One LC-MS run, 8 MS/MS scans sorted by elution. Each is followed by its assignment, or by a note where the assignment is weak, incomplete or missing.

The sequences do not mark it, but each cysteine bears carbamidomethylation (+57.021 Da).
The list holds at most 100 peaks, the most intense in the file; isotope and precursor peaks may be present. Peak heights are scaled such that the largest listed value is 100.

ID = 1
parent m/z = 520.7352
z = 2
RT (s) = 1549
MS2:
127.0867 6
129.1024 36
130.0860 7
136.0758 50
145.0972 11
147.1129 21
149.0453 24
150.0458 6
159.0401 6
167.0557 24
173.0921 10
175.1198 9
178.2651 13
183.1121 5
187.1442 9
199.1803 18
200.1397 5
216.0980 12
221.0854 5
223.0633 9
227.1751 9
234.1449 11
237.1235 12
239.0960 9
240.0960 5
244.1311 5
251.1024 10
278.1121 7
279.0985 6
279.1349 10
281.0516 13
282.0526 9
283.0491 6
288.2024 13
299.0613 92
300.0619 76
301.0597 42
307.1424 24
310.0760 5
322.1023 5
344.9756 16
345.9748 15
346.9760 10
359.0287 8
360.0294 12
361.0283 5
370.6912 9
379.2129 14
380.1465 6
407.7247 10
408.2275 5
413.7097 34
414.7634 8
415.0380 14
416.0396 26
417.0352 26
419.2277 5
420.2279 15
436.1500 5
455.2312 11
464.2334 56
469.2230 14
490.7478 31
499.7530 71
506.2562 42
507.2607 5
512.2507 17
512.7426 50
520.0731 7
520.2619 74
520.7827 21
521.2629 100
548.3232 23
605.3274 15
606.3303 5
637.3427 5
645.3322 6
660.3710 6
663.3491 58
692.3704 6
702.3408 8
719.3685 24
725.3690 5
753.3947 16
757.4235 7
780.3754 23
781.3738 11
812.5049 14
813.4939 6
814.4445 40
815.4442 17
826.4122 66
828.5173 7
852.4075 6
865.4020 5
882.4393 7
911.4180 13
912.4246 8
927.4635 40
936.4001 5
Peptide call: (+43.01)-DYNVSANSK
Conf.: weak, 40%
Fragment annotation: 129.10 y_1-H2O, 130.09 y_1-NH3, 136.08 imm Y, 147.11 y_1, 159.04 b_1, 234.14 y_2, 322.10 b_2, 419.23 y_4, 436.15 b_3, 506.26 y_5, 507.26 y_5 isotope, 605.33 y_6, 606.33 y_6 isotope, 702.34 y_7-NH3, 719.37 y_7, 865.40 y_8-NH3, 882.44 y_8

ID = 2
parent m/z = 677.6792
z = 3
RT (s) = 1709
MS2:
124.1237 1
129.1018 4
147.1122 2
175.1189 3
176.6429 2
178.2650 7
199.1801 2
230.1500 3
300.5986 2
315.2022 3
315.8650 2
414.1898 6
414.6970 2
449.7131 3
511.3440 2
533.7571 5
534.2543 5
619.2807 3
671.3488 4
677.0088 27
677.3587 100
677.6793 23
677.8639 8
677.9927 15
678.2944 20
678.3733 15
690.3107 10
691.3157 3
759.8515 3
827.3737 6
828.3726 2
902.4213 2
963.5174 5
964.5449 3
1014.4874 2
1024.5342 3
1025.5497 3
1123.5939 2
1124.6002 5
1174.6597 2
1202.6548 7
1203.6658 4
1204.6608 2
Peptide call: LLQRPPEEPAAHAFCHR at M+2
Conf.: strong, 90%
Chemical formula: C89H137N29O24S | Matched intensity: 31% | Bond coverage: 7 of 16 | Organism: Mus musculus
Fragment annotation: 175.12 y_1, 199.18 a_2, 414.19 y_6++, 449.71 y_7++, 511.34 b_4, 533.76 y_9++, 534.25 y_9++ isotope, 619.28 y_4, 671.35 p-NH3+++, 677.01 p+++, 690.31 y_5, 691.32 y_5 isotope, 759.85 y_13++, 827.37 y_6, 828.37 y_6 isotope, 963.52 b_8, 1174.66 a_11, 1202.65 b_11, 1203.67 b_11 isotope, 1204.66 b_11 2nd isotope

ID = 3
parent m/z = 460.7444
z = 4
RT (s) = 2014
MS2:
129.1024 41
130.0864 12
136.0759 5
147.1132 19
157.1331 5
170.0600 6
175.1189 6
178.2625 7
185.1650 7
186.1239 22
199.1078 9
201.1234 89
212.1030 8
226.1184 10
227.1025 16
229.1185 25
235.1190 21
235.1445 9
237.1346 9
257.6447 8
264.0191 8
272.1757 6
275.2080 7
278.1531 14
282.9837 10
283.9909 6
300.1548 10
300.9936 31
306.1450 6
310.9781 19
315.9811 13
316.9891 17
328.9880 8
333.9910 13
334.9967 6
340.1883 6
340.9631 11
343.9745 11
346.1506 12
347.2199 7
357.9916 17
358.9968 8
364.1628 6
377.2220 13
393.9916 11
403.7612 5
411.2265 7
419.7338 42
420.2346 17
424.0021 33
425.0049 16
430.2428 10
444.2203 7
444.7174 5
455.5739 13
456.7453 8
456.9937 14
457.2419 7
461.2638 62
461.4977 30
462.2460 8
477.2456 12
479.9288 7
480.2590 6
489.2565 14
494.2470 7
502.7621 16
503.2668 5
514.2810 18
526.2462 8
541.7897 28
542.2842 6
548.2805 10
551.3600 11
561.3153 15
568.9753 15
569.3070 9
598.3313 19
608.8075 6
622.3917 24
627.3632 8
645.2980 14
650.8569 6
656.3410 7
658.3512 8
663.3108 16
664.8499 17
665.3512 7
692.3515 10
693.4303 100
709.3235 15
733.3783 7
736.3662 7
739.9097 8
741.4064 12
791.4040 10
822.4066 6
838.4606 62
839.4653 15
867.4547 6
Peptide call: no peptide assigned

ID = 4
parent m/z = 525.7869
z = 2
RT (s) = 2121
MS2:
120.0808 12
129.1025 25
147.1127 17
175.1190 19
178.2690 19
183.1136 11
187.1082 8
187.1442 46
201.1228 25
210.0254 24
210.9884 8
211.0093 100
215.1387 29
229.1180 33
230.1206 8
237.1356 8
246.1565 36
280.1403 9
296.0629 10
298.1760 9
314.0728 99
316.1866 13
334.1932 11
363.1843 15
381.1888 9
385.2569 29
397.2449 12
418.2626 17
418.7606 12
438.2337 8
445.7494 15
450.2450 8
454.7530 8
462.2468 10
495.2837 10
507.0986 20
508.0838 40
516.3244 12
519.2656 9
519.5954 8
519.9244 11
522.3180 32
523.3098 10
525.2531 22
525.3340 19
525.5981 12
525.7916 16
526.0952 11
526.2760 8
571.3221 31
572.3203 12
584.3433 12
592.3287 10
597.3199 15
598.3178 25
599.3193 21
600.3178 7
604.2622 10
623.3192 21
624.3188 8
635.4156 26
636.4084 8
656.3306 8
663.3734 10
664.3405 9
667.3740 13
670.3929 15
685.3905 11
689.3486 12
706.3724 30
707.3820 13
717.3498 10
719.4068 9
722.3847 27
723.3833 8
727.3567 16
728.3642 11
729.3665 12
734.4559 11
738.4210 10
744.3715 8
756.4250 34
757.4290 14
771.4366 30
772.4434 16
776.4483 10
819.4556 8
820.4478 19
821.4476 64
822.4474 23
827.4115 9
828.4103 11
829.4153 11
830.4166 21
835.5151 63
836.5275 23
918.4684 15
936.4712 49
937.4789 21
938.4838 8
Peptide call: LDVVNAYQK at M+1
Conf.: very strong, 99%
Chemical formula: C47H76N12O15 | Matched intensity: 19% | Bond coverage: 6 of 8 | Organism: Mus musculus
Fragment annotation: 129.10 y_1-H2O, 147.11 y_1, 201.12 a_2, 229.12 b_2, 230.12 b_2 isotope, 438.23 y_3, 623.32 y_5, 624.32 y_5 isotope, 722.38 y_6, 723.38 y_6 isotope, 821.45 y_7, 822.45 y_7 isotope, 918.47 y_8-H2O, 936.47 y_8, 937.48 y_8 isotope, 938.48 y_8 2nd isotope

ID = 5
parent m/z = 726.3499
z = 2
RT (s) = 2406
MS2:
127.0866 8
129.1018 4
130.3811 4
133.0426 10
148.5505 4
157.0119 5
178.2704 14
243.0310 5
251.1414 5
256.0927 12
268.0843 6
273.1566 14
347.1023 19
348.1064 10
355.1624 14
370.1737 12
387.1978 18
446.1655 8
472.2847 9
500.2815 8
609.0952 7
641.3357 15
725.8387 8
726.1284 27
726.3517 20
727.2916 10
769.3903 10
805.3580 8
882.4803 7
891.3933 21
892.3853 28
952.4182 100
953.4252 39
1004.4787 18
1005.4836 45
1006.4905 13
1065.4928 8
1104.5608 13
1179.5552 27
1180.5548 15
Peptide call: TK(+43.01)NIPVYECER
Conf.: very weak, 20%
Not ruled out: (+43.01)-TKNIPVYECER (very weak, 15%)
Positional isomers that this scan does not fully resolve.
Fragment annotation under the best match: 133.04 imm C(cam), 273.16 b_2, 370.17 b_3-NH3, 387.20 b_3, 472.28 a_4, 500.28 b_4, 726.35 p++, 952.42 y_7, 953.43 y_7 isotope, 1065.49 y_8, 1179.56 y_9, 1180.55 y_9 isotope

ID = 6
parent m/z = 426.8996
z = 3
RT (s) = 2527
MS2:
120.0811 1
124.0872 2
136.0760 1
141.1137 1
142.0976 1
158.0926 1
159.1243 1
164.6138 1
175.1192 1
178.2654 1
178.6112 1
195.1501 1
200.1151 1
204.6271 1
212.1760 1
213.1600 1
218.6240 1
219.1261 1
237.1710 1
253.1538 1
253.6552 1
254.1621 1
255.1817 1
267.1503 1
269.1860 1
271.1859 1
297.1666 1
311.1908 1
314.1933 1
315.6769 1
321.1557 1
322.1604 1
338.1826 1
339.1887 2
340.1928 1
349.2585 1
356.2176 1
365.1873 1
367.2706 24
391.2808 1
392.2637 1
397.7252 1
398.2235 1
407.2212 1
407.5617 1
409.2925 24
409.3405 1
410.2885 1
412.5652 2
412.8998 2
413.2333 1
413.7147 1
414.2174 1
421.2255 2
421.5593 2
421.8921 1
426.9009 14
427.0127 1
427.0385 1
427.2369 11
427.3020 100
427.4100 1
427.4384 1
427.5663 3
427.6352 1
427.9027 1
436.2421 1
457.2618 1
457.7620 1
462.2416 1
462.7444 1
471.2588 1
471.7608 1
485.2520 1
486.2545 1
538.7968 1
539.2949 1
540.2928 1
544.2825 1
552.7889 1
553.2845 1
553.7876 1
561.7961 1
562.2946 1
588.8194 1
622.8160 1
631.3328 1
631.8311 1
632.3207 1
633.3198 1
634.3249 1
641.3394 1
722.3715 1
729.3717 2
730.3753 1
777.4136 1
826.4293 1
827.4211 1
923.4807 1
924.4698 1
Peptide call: (+43.01)-RRPPPFFYR
Conf.: moderate, 80%
Fragment annotation: 120.08 imm F, 136.08 imm Y, 158.09 y_1-NH3, 175.12 y_1, 178.61 b_2++, 200.12 b_1, 218.62 b_3-NH3++, 219.13 b_3-NH3++ isotope, 267.15 b_4-NH3++, 315.68 b_5-NH3++, 321.16 y_2-NH3, 338.18 y_2, 339.19 b_2-NH3, 340.19 b_2-NH3 isotope, 356.22 b_2, 365.19 y_5++, 397.73 b_6++, 398.22 b_6++ isotope, 413.71 y_6++, 414.22 y_6++ isotope, 421.23 p-NH3+++, 421.56 p-NH3+++ isotope, 421.89 p-NH3+++ 2nd isotope, 426.90 p+++, 427.24 p+++ isotope, 436.24 b_3-NH3, 462.24 y_7++, 462.74 y_7++ isotope, 471.26 b_7++, 471.76 b_7++ isotope, 485.25 y_3, 486.25 y_3 isotope, 544.28 b_8-NH3++, 552.79 b_8++, 632.32 y_4, 633.32 y_4 isotope, 634.32 y_4 2nd isotope, 729.37 y_5, 730.38 y_5 isotope, 777.41 b_6-NH3, 826.43 y_6, 923.48 y_7

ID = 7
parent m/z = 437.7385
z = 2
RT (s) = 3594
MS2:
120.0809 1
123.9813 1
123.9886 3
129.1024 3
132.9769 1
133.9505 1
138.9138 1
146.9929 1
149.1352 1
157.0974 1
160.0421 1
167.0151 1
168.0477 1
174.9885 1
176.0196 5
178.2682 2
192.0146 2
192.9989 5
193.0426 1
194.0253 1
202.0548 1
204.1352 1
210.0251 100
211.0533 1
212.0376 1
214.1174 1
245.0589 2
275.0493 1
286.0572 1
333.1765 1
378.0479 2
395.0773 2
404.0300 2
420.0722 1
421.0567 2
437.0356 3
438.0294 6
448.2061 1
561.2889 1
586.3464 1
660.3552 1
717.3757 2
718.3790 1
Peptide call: VGGELSPSK at M+1
Conf.: weak, 60%
Fragment annotation: 129.10 a_2, 157.10 b_2, 214.12 b_3, 660.36 y_6, 717.38 y_7, 718.38 y_7 isotope

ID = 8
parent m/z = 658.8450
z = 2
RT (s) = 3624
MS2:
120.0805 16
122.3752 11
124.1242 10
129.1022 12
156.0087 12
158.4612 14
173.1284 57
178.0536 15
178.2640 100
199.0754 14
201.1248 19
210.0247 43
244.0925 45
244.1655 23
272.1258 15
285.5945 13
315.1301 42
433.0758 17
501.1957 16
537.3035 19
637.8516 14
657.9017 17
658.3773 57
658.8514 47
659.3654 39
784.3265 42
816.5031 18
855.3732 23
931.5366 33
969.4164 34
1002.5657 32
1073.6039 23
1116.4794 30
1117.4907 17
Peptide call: (+43.01)-AEAADLMSLKPK
Conf.: very weak, 30%
Fragment annotation: 129.10 y_1-H2O, 244.09 b_2, 244.17 y_2, 272.13 int(EAA), 315.13 b_3, 501.20 b_5, 537.30 y_10++, 658.85 p++, 816.50 y_7, 931.54 y_8, 1002.57 y_9, 1073.60 y_10

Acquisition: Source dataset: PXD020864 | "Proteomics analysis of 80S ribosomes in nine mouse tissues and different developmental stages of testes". The origin of the sample is Mus musculus. The enzyme used for digestion was trypsin. How were the spectra acquired? On Orbitrap Fusion Lumos, using HCD.